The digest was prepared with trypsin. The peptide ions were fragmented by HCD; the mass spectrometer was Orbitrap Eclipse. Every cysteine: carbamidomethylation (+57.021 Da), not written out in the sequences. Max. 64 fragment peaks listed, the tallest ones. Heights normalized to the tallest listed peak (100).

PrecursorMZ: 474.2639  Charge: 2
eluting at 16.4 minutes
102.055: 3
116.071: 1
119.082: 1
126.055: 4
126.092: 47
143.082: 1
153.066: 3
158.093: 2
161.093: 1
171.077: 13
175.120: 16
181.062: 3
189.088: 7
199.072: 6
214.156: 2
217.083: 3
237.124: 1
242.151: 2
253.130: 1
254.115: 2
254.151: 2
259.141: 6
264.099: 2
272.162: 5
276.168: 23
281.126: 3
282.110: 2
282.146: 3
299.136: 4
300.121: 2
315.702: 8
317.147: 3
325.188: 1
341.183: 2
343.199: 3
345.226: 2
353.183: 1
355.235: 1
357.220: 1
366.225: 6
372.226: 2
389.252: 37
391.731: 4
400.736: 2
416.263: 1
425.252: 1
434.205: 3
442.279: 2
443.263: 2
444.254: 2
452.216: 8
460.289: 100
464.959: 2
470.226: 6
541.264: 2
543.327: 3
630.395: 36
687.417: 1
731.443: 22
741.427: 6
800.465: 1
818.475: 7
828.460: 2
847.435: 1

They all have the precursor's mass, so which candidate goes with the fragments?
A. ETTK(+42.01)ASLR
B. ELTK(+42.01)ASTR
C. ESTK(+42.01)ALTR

Result: C, ESTK(+42.01)ALTR. Matched b and y ions stand at 2 for A, 3 for B and 10 for C.

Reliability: very strong
Identified fragments: 102.055 [a1+], 126.092 [imm(K(ac)-NH3)], 158.093 [y1-NH3+], 175.120 [y1+], 189.088 [a2+], 199.072 [b2-H2O+], 214.156 [internal K(+42.01)A-CO], 217.083 [b2+], 242.151 [internal K(+42.01)A], 254.151 [internal TK(+42.01)-H2O], 259.141 [y2-NH3+], 272.162 [internal TK(+42.01)], 276.168 [y2+], 300.121 [b3-H2O+], 315.702 [y5++], 325.188 [internal TK(+42.01)A-H2O], 343.199 [internal TK(+42.01)A], 355.235 [internal K(+42.01)AL], 357.220 [y6-H2O++], 366.225 [y6++], 372.226 [y3-NH3+], 389.252 [y3+], 400.736 [y7-H2O++], 442.279 [y4-H2O+], 443.263 [y4-NH3+], 460.289 [y4+], 470.226 [b4-H2O+], 541.264 [b5-H2O+], 630.395 [y5+], 731.443 [y6+], 800.465 [y7-H2O+], 818.475 [y7+]